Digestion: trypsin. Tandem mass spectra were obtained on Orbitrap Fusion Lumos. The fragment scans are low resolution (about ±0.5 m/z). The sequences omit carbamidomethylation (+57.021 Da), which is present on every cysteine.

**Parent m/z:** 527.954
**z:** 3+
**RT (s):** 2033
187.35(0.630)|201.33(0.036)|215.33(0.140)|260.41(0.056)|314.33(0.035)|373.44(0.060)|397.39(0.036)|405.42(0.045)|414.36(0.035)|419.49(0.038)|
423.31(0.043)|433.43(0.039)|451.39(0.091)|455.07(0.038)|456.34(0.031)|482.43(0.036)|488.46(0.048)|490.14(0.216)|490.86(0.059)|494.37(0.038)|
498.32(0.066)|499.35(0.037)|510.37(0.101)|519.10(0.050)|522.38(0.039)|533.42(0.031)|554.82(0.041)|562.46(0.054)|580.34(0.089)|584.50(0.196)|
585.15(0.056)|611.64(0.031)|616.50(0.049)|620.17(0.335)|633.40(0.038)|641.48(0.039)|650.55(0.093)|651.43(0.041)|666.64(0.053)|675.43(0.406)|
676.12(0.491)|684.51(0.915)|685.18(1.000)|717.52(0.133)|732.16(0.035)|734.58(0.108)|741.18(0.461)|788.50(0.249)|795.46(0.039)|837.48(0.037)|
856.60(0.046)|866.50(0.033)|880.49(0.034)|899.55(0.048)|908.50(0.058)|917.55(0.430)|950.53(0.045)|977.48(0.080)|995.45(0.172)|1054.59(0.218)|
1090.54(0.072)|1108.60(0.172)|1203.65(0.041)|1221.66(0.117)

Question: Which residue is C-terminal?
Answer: K = lysine.

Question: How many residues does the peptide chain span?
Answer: Residue count: 14.

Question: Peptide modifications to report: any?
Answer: No.

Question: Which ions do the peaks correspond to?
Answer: y_3 +LLK at 373.44 | y_3++ at 187.35 | y_5 +QD at 616.50 | y_6 +T at 717.52 | y_7 +A at 788.50 | y_8 +E at 917.55 | y_9 +H at 1054.59 | y_10++ +L at 584.50 | y_11++ +A at 620.17 | y_12++ +E at 684.51 | y_13++ +L at 741.18 | b_2 +TL at 215.33 | b_8++ at 433.43 | y_8-H2O at 899.55 | y_11-NH3 at 1221.66 | y_12-H2O++ at 675.43 | b_5-H2O at 510.37

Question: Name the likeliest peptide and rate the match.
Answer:
  TLEALHEATQDLLK - 99%

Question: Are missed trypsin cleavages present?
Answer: Missed sites: 0.

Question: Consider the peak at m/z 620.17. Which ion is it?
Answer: Ion y_11++ is the peak at m/z 620.17: the last 11 residues (ALHEATQDLLK), charge 2+.